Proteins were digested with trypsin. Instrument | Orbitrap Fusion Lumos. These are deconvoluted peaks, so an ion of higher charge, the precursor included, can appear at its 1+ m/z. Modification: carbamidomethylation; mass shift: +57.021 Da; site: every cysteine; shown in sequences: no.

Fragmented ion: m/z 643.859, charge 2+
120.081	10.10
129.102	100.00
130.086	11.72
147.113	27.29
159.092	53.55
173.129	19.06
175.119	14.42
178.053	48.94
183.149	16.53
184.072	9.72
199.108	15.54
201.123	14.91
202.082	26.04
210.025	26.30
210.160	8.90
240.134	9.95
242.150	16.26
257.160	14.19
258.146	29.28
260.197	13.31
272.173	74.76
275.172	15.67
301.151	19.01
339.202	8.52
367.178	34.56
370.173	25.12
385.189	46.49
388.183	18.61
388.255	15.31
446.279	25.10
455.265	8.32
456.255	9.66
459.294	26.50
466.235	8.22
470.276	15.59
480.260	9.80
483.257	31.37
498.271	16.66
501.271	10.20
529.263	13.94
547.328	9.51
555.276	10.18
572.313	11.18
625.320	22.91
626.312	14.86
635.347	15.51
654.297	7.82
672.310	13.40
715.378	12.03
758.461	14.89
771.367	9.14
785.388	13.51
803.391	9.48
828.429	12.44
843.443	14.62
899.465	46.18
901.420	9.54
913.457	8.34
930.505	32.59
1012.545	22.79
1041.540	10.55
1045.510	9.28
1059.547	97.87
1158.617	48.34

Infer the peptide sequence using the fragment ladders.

The precursor, m/z 643.859 with charge state 2+, has neutral mass 1285.703 Da.

Stepping through the y ions from the C-terminus, beginning from water plus a proton (19.018):
y1 147.113: +128.095 = K
y2 275.172: +128.059 = Q
y3 388.255: +113.083 = L/I
y4 459.294: +71.039 = A
y6 758.461: +299.167 = a gap consistent with L/I + W
y8 930.505: +172.044 = a gap consistent with D + G
y9 1059.547: +129.042 = E
y10 1158.617: +99.070 = V
Spacing between the final y ion and MH+: 128.09 = K

b series from the N-terminal end, starting value H+ (1.007):
b? 529.263: +528.256 = residues not identified by this step
b? 828.429: +299.166 = a gap consistent with L/I + W
b? 899.465: +71.036 = A
b? 1012.545: +113.080 = L/I
The last b ion falls 256.16 short of MH+ minus water, which corresponds to a gap consistent with K + Q

So far the sequence reads KVE(172.044 Da)(299.166 Da)ALQK, with masses in place of the unread parts. Each L may be isoleucine.

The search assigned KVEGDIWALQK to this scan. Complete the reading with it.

GD accounts for the 172.044 gap (calc. 172.048).
IW accounts for the 299.166 gap (calc. 299.163).
The whole peptide comes to 1285.703 Da, against 1285.703 measured.

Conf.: 0.99
Ions assigned:
| m/z | ion |
|---|---|
| 129.102 | y1-H2O |
| 130.086 | y1-NH3 |
| 147.113 | y1 |
| 159.092 | immonium W |
| 210.160 | b2-H2O |
| 257.160 | y2-H2O |
| 258.146 | y2-NH3 |
| 275.172 | y2 |
| 339.202 | b3-H2O |
| 388.255 | y3 |
| 459.294 | y4 |
| 501.271 | a5 |
| 529.263 | b5 |
| 625.320 | b6-NH3 |
| 635.347 | prec-NH3++ |
| 758.461 | y6 |
| 828.429 | b7 |
| 899.465 | b8 |
| 930.505 | y8 |
| 1012.545 | b9 |
| 1041.540 | y9-H2O |
| 1059.547 | y9 |
| 1158.617 | y10 |